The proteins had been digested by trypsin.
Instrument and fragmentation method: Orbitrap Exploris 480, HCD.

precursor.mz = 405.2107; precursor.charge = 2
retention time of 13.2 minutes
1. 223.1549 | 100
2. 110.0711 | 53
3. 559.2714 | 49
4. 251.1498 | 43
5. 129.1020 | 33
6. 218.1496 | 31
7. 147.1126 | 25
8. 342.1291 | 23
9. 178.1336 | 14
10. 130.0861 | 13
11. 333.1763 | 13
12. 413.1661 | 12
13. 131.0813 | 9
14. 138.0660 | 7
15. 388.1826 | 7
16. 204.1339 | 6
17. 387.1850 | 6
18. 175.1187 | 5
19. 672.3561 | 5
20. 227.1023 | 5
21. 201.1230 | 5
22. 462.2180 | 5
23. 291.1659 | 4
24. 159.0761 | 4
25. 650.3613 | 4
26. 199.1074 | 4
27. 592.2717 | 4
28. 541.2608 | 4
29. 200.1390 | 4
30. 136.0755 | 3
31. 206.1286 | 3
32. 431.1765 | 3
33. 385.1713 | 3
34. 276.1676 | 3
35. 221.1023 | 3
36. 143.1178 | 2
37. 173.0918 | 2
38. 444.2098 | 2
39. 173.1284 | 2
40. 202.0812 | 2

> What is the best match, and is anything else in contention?
HIPEDAK (secure)

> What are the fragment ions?
147.1126: y1 | 218.1496: y2 | 333.1763: y3 | 462.2180: y4 | 559.2714: y5 | 672.3561: y6 | 251.1498: b2 | 592.2717: b5 | 129.1020: y1-H2O | 130.0861: y1-NH3 | 200.1390: y2-H2O | 201.1230: y2-NH3 | 444.2098: y4-H2O | 541.2608: y5-H2O | 223.1549: a2 | 199.1074: int PE-CO | 227.1023: int PE | 342.1291: int PED | 413.1661: int PEDA | 110.0711: Imm-H

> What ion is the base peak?
m/z 223.1549, ion a2, the first 2 residues (HI), charge 1+, minus CO.

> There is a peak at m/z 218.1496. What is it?
The signal at m/z 218.1496 is annotated y2: the last 2 residues (AK), charge 1+.